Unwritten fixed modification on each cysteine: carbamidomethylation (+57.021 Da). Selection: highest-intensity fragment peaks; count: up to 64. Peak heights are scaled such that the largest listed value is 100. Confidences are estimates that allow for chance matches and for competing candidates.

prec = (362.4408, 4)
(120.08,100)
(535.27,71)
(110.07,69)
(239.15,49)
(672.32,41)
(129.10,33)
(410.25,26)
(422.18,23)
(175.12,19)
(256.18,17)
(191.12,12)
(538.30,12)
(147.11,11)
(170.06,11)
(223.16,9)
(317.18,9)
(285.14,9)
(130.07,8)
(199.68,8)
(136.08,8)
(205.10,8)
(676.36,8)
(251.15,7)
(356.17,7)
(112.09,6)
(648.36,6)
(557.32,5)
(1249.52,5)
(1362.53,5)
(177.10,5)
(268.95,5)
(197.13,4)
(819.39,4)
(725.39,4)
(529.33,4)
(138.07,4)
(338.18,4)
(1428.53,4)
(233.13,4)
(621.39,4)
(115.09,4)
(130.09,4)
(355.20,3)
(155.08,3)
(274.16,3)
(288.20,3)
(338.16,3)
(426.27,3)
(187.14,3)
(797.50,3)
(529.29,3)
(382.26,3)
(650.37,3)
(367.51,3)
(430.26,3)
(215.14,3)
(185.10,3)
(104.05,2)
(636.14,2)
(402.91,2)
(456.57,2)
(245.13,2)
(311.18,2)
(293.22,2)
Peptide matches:
* VRPGFAFHLCSR, probability 0.99
Modifications: only the fixed ones
Precursor mass error: -0.6 ppm
Bonds covered: 8 of 11
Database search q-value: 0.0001
Protein match: RNA helicase (G4V825)
Protein's organism: Schistosoma mansoni
Measured neutral mass: 1445.734 Da
Order not fixed by the main ion series: V1-R2, P3-G4, C10-S11
Interpreted peaks:
imm. H 110.07
imm. R-NH3 112.09
b2-NH3++ 120.08
internal-PG 155.08
y1+ 175.12
internal-GF-CO 177.10
internal-GF 205.10
internal-HL-CO 223.16
b2-NH3+ 239.15
y2-NH3+ 245.13
internal-HL 251.15
b2+ 256.18
internal-FH 285.14
internal-RPG 311.18
internal-AFH 356.17
a4+ 382.26
b4+ 410.25
y3+ 422.18
a5+ 529.33
y4+ 535.27
b5+ 557.32
y5+ 672.32
y6+ 819.39

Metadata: The sample analysed here came from Schistosoma mansoni. Recorded for this sample: material: esophageal fragment; time: adult, 45 days after mouse infection. The proteins had been digested by trypsin.